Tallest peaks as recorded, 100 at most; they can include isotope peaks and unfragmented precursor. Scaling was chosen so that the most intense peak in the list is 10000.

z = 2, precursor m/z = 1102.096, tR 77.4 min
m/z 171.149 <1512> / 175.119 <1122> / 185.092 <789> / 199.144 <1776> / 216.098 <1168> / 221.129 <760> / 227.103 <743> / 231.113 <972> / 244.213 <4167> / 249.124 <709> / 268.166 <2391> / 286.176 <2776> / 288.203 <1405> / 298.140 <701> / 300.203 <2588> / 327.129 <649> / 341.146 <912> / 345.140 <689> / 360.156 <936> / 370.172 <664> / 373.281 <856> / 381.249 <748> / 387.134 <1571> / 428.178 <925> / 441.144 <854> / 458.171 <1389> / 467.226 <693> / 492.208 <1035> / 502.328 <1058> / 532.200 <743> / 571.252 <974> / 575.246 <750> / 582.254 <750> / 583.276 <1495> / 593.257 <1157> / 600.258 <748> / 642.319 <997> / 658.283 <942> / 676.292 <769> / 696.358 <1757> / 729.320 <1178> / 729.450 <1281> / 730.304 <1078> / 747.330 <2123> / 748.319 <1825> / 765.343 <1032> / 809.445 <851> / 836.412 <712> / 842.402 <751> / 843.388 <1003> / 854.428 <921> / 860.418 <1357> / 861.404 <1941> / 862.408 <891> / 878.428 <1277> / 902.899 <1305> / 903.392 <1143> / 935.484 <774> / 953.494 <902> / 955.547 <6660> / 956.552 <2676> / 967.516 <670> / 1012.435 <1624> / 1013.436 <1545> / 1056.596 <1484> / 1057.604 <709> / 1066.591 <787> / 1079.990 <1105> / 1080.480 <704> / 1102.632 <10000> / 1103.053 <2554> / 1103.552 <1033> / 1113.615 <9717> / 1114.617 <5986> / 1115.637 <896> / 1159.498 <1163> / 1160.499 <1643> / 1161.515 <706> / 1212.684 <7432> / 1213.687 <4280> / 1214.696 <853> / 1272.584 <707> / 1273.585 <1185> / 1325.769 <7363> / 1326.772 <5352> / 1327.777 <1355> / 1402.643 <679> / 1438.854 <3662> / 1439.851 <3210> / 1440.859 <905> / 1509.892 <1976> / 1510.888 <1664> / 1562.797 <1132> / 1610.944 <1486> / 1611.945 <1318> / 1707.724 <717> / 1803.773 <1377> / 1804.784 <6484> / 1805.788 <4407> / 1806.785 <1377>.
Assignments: 373.281 [y3+] | 502.328 [y4+] | 729.450 [y6+] | 955.547 [y8+] | 1056.596 [y9+] | 1113.615 [y10+] | 1212.684 [y11+] | 1325.769 [y12+] | 1438.854 [y13+] | 1509.892 [y14+] | 1610.944 [y15+] | 249.124 [b2+] | 492.208 [b4+] | 593.257 [b5+] | 765.343 [b7+] | 878.428 [b8+] | 231.113 [b2-H2O+] | 360.156 [b3-H2O+] | 575.246 [b5-H2O+] | 676.292 [b6-H2O+] | 747.330 [b7-H2O+] | 748.319 [b7-NH3+] | 860.418 [b8-H2O+] | 861.404 [b8-NH3+] | 221.129 [a2+] | 216.098 [internal NT] | 227.103 [internal PE] | 268.166 [internal TAI-H2O] | 286.176 [internal TAI] | 327.129 [internal TEN-H2O] | 341.146 [internal PEN] | 345.140 [internal TEN] | 583.276 [internal PENLE] | 696.358 [internal PENLEL] | 862.408 [b8-NH3+ M+1] | 956.552 [y8+ M+1] | 1057.604 [y9+ M+1] | 1114.617 [y10+ M+1] | 1213.687 [y11+ M+1] | 1214.696 [y11+ M+2] | 1326.772 [y12+ M+1] | 1327.777 [y12+ M+2] | 1439.851 [y13+ M+1] | 1440.859 [y13+ M+2] | 1510.888 [y14+ M+1] | 1611.945 [y15+ M+1]
Candidates, best first:
- FTENTTAIIVGTPENLELIK (almost certain)
Mods: none; Chemical formula: C99H163N23O33; Calculated mass: 2202.1784 Da; Matched intensity: 56%; Bonds covered: 13 of 19; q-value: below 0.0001; From protein: Long chain 3-ketoacyl-CoA thiolase (EHI_074170, C4M306); Residues: 214-233; Protein's organism: Entamoeba histolytica; Measured neutral mass: 2202.177 Da

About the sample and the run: The biological source of the sample is Entamoeba histolytica HM-1:IMSS. Proteins were subjected to digestion with trypsin. Spectra were acquired on Orbitrap Fusion Lumos.